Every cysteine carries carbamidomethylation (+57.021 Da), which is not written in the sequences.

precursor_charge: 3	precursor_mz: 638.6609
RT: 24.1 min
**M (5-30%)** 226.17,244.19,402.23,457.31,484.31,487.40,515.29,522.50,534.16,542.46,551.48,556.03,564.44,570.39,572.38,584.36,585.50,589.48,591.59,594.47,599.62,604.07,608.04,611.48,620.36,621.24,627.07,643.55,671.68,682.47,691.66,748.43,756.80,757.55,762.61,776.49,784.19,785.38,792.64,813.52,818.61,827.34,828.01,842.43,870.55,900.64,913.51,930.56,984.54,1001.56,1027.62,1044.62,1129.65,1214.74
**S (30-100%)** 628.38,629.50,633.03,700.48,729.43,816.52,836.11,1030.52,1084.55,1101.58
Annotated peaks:
y4	484.31
y6 +GS	628.38
y7 +T	729.43
y8 +S	816.52
y9 +N	930.56
y10 +N	1044.62
y11 +G	1101.58
y11++	551.48
y12 +I	1214.74
y12++	608.04
y13++ +A	643.55
y17++	792.64
y18++ +S	836.11
b2 +DK	244.19
b4 +SA	402.23
b5 +I	515.29
b6 +G	572.38
b7 +G	629.50
b9 +AI	813.52
b10 +G	870.55
b11 +N	984.54
b18++	828.01
y9-NH3	913.51
y11-NH3	1084.55
b2-H2O	226.17
b8-H2O	682.47
a5	487.40
b7-H2O or y6-NH3	611.48
b8 or y15++	700.48
parent-H2O+++	633.03
Plausible peptides:
1. DKSAIGGAIGNNSTGSHSLK (confidence 99%)
Mods: none
Molecular formula: C78H132N26O30
Explained intensity: 62%
Bonds covered: 15 of 19
Measured neutral mass: 1912.961 Da
Stretches of unproven order: D1-K2, G15-S16, H17-S18, L19-K20

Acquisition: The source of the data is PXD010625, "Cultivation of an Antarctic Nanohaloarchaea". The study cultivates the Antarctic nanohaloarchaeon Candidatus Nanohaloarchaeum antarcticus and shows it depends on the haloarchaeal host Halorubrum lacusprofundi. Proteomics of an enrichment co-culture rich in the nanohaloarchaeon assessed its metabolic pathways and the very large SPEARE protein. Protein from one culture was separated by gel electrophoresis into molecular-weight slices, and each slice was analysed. Experimental condition: run type: fraction series; organism: Candidatus Nanohaloarchaeum antarcticus with Halorubrum lacusprofundi (enrichment co-culture); material: cells (whole cell protein extract); extract: SDS-PAGE gel slice, in-gel trypsin digest; fraction: gel slice 95-175 kDa. Digestion enzyme: trypsin. MS instrument: Orbitrap Fusion Lumos. Fragments were measured at unit resolution, so match them within 0.5 m/z.